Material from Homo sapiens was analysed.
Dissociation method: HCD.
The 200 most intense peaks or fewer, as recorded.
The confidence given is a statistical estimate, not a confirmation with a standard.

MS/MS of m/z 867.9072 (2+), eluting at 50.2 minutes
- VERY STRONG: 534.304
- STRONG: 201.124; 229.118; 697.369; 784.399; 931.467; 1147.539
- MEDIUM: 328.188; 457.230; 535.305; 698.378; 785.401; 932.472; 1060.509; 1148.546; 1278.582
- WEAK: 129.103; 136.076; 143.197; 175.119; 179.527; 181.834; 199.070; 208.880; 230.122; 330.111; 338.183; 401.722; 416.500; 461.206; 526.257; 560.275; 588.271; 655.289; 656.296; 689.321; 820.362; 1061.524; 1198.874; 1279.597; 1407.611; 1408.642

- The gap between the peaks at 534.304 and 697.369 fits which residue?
  The peaks are 163.065 apart, matching tyrosine (Y) with residue mass 163.063.

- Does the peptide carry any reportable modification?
  The answer is no.

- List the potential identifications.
  DIVEMSEFSYPVYR
Estimated confidence: 99%

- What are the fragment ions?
  175.119: y1
338.183: y2
534.304: y4
697.369: y5
784.399: y6
931.467: y7
1060.509: y8
1147.539: y9
1278.582: y10
229.118: b2
328.188: b3
457.230: b4
588.271: b5
201.124: a2
560.275: a5
136.076: Imm-Y
230.122: b2 isotope
535.305: y4 isotope
698.378: y5 isotope
785.401: y6 isotope
932.472: y7 isotope
1148.546: y9 isotope